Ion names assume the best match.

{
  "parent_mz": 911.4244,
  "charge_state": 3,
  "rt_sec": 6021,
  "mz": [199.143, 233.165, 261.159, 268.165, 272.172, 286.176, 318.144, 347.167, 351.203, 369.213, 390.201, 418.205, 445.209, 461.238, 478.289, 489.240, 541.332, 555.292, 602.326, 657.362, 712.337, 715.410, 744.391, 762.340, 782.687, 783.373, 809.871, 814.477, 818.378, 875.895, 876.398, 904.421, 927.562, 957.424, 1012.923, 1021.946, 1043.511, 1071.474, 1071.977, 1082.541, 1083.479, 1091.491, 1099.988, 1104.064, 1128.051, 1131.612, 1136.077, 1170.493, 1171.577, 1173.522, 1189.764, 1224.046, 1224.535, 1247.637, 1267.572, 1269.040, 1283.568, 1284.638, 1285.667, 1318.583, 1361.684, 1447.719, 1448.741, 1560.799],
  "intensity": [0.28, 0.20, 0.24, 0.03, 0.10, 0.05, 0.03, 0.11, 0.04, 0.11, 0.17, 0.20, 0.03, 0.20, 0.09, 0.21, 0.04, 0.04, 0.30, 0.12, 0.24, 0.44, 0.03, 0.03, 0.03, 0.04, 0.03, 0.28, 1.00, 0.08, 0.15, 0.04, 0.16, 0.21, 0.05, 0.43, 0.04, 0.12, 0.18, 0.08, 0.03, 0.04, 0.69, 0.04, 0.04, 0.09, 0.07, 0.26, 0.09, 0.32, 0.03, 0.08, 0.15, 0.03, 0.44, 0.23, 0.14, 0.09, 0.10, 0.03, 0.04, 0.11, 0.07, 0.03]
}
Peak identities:
- 478.289: y3 +RFR
- 390.201: y5^2+ +WD
- 712.337: y10^2+
- 818.378: y12^2+ +PD
- 875.895: y13^2+ +D
- 957.424: y14^2+ +Y
- 1021.946: y15^2+ +E
- 1071.474: y16^2+ +V
- 1099.988: y17^2+ +G
- 1173.522: y18^2+ +F
- 1224.046: y19^2+ +T
- 1267.572: y20^2+ +S
- 199.143: b2 +VV
- 286.176: b3 +S
- 809.871: y12-NH3^2+
- 268.165: b3-H2O
- 369.213: b4-H2O
- 876.398: y13^2+ 13C
- 1071.977: y16^2+ 13C
Shortlist: {"VVSTFGVEYDPDTMQFHWDRFR": 0.99}
Modifications: none; Elemental formula: C125H174N32O36S; Backbone bonds with an ion: 12 of 21; Protein match: Chromodomain-helicase-DNA-binding protein 8 (CHD8, Q9HCK8); Taxon: Homo sapiens; Neutral mass: 2731.251 Da; Residues whose order the peaks leave open: P11-D12, T13-H17, W18-D19, R20-R22

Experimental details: The sample was sourced from Homo sapiens. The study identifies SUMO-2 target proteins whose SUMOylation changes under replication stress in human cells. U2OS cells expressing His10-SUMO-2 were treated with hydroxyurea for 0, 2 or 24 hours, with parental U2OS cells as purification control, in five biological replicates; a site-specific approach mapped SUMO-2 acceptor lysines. Experimental condition: strain: U2OS; treatment: untreated; time: 0 h; extract: His10-SUMO-2 conjugate purification (denaturing). Digest: trypsin. The spectra were recorded with HCD fragmentation.